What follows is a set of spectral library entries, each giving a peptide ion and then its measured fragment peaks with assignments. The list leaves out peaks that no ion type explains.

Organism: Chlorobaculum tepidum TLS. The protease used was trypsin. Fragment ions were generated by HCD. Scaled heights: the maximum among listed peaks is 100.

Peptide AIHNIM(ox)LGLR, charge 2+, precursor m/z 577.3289
288.204	6	y2
304.177	23	b3-H2O
322.188	46	b3
345.224	12	y3
419.204	6	b4-NH3
436.230	20	b4
453.269	74	y8-CH4SO++
458.308	12	y4
485.269	100	y8++
541.346	18	y5-CH4SO
545.330	14	parent-CH4SO++
605.344	12	y5
654.430	35	y6-CH4SO
718.427	21	y6
768.473	92	y7-CH4SO
832.471	74	y7
905.532	37	y8-CH4SO
969.527	24	y8
Reliability: 99%

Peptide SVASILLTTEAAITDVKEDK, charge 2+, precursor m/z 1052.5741
187.107	42	b2
199.180	8	IL-CO internal
201.123	11	SI internal
227.175	13	IL internal
240.134	9	b3-H2O
254.150	18	ASI-H2O internal
258.145	27	b3
262.139	9	y2
272.159	9	ASI internal
296.196	9	SIL-H2O internal
314.207	11	SIL internal
327.166	76	b4-H2O
345.176	31	b4
373.172	23	y3-H2O
385.243	7	ASIL internal
391.182	11	y3
403.182	7	TTEA internal
430.267	12	a5
440.250	56	b5-H2O
458.261	19	b5
472.241	11	DVKE internal
501.266	7	y4-H2O
519.277	45	y4
553.335	28	b6-H2O
571.345	19	b6
618.346	48	y5
733.371	25	y6
834.420	58	y7
947.503	27	y8
1018.541	45	y9
1089.578	39	y10
1218.623	24	y11
1301.653	7	y12-H2O
1319.666	53	y12
1402.704	7	y13-H2O
1420.717	100	y13
1515.791	15	y14-H2O
1533.799	70	y14
1628.876	8	y15-H2O
1646.883	56	y15
1759.979	7	y16
Reliability: 99%